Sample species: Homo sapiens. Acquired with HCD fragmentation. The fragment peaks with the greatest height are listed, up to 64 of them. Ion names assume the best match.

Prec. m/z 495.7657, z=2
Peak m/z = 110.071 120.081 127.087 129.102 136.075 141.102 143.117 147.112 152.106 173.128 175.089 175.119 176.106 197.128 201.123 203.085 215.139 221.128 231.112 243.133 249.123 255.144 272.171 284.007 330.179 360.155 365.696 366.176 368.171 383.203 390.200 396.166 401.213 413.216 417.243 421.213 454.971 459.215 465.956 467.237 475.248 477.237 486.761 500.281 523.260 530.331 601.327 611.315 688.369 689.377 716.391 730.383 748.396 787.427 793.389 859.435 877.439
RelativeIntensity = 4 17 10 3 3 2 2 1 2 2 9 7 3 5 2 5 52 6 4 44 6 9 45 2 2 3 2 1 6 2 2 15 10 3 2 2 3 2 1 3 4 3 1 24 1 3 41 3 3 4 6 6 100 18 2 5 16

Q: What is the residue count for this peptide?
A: Its length is 8 residues.

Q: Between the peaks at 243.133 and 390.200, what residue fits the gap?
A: gap=147.067; residue=phenylalanine (F); residue mass=147.068

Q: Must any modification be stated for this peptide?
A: None to report.

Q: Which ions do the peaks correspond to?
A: imm(F) (120.081) | TV-CO internal (173.128) | y(1)+ (175.119) | TV internal (201.123) | a(2)+ (215.139) | FT-CO internal (221.128) | FT-H2O internal (231.112) | b(2)+ (243.133) | FT internal (249.123) | y(2)-NH3+ (255.144) | y(2)+ (272.171) | y(6)-H2O++ (365.696) | y(3)-H2O+ (383.203) | b(3)+ (390.200) | y(3)+ (401.213) | EFTV internal (477.237) | precursor-H2O++ (486.761) | y(4)+ (500.281) | y(5)+ (601.327) | y(6)-H2O+ (730.383) | y(6)+ (748.396) | y(7)-H2O+ (859.435) | y(7)+ (877.439)

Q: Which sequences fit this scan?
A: LEFTVEPR
Probability: 0.99

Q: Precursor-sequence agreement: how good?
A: Taking 495.7664 as the calculated m/z, the error equals -1.4 ppm.

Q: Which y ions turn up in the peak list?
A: y1, y2, y3, y4, y5, y6 and y7.